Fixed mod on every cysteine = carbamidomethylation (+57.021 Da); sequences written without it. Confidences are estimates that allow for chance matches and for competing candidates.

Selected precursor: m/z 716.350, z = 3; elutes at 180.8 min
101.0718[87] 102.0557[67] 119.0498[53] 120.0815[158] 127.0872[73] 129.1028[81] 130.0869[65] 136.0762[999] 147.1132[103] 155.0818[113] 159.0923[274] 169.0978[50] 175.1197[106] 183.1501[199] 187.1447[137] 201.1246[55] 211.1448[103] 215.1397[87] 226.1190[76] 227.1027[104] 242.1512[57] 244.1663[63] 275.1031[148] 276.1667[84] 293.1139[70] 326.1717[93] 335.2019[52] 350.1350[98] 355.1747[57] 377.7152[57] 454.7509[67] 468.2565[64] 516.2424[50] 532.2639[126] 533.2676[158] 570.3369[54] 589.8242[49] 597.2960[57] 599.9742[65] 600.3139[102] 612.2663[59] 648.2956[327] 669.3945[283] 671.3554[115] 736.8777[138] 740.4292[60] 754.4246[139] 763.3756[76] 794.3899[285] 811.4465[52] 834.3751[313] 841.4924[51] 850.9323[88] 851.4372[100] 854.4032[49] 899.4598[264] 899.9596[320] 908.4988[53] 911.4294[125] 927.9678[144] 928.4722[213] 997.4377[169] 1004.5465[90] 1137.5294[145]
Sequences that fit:
1. (ac)-SYGPLDMYRNPGPSGPQLR (confidence 0.99)
Modified residues: acetylation on the N-terminus | Theoretical neutral mass: 2146.0266 Da | Matched intensity: 48% | Source protein: Syntaxin-12 (STX12, Q86Y82) | Protein's organism: Homo sapiens | Order taken from the database: S1-Y2, R9-N10, P13-S14, G15-L18
Peak annotations:
imm Q 101.0718
a1 102.0557
imm Y 136.0762
y1 175.1197
b2-H2O 275.1031
b2 293.1139
internal PLD 326.1717
b3 350.1350
y7 2+ 377.7152
y9 2+ 454.7509
y5 570.3369
y11 2+ 589.8242
y16 3+ 599.9742
y16 3+ isotope 600.3139
y12 2+ 671.3554
y13 2+ 736.8777
y7 754.4246
y14 2+ 794.3899
y8 811.4465
y15 2+ 850.9323
y15 2+ isotope 851.4372
y16 2+ 899.4598
y16 2+ isotope 899.9596
y9 908.4988
y17 2+ 927.9678
y17 2+ isotope 928.4722

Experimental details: Biological source: Homo sapiens. HLA class I peptidomes were profiled by immunoprecipitation and LC-MS/MS across several cancer cell lines and primary fibroblasts to examine how protein abundance and turnover shape antigen presentation. Peptides from multiple allelic binding specificities were identified, and binding motifs were determined. Experimental condition: material: cells; extract: HLA class I bound peptides (immunoprecipitation); fraction: SCX fraction 1. Precursor fragmentation: HCD.